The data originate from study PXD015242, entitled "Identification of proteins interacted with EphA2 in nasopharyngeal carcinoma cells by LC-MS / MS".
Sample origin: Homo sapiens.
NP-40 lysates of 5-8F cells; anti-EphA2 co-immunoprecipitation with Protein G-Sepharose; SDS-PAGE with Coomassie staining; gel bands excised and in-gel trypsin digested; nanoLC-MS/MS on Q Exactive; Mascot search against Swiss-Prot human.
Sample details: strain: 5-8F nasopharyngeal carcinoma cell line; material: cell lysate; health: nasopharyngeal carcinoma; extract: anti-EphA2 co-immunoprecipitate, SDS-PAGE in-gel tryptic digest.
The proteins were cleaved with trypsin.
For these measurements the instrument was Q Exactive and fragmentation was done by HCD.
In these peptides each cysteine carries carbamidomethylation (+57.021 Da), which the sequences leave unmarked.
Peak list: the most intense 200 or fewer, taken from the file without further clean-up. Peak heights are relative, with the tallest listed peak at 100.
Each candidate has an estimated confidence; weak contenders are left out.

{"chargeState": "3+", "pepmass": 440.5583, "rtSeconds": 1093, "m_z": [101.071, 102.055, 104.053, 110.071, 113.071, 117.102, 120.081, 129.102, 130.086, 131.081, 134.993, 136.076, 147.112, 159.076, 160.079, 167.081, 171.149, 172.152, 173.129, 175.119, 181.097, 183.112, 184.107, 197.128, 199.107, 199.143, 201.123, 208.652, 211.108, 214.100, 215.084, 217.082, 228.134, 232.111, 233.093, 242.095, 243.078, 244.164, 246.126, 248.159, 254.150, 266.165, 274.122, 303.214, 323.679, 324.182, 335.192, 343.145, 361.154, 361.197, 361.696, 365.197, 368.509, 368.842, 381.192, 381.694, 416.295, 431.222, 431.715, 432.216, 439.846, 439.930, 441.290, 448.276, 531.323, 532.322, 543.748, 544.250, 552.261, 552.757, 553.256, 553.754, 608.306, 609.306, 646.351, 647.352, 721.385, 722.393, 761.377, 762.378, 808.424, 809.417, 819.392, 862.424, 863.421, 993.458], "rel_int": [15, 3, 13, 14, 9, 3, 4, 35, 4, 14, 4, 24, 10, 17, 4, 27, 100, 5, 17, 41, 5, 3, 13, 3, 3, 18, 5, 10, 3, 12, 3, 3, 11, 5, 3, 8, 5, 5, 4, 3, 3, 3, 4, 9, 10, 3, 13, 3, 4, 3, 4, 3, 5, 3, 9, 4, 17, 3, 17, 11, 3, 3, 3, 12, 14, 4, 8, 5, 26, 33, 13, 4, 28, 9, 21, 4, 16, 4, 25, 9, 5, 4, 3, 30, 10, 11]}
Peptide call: VVQMTN[+0.9840]DDIKR
Chance of being right: 0.99
Runners-up: none close
PTMs: deamidation on N6 | Chemical formula: C54H94N16O20S | Monoisotopic mass: 1318.6551 Da | Intensity explained: 56% | Bond coverage: 9 of 10 | Residues whose order the peaks leave open: none
Peak labels:
ion	m/z
y1	175.12
y2	303.21
y3	416.30
y3++	208.65
y4	531.32
y4++	266.17
y5	646.35
y5++	323.68
y6	761.38
y6++	381.19
y7	862.42
y7++	431.72
y8	993.46
b2	199.14
y9-H2O++	552.26
y9-NH3++	552.76
a2	171.15
int(MT-H2O)	215.08
int(TN[+0.9840])	217.08
int(VQ)	228.13
int(MT)	233.09
int(QMT-H2O)	343.15
int(QMT)	361.15
imm. Q	101.07
imm. M	104.05
a2 isotope	172.15
y5++ isotope	324.18
y6++ isotope	381.69
y7++ isotope	432.22
y4 isotope	532.32
y9-NH3++ isotope	553.26
y9-NH3++ 2nd isotope	553.75
y5 isotope	647.35
y6 isotope	762.38
y7 isotope	863.42